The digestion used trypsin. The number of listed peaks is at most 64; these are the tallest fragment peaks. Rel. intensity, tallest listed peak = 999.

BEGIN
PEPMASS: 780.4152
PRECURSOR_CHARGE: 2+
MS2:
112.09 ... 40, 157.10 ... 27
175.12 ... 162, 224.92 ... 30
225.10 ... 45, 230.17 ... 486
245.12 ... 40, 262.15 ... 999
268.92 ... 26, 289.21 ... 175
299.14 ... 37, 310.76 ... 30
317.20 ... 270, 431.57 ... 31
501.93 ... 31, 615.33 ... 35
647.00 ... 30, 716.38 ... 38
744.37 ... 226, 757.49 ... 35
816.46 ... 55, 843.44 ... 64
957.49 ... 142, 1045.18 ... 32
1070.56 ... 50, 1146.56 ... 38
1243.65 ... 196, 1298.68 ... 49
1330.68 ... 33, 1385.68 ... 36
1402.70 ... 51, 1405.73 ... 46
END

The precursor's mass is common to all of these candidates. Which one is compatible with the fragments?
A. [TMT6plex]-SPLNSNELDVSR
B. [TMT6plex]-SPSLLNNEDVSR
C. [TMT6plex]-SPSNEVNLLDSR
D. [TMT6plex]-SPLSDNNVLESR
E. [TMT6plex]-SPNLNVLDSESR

(C)

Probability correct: 99%
Marked peaks: 112.09 is imm R-NH3 | 175.12 is y1 | 230.17 is intact tag | 245.12 is y2-NH3 | 262.15 is y2 | 289.21 is a1 | 299.14 is internal PSN | 317.20 is b1 | 615.33 is b4 | 716.38 is a5 | 744.37 is b5 | 816.46 is y7 | 843.44 is b6 | 957.49 is b7 | 1070.56 is b8 | 1146.56 is y10 | 1243.65 is y11 | 1298.68 is b10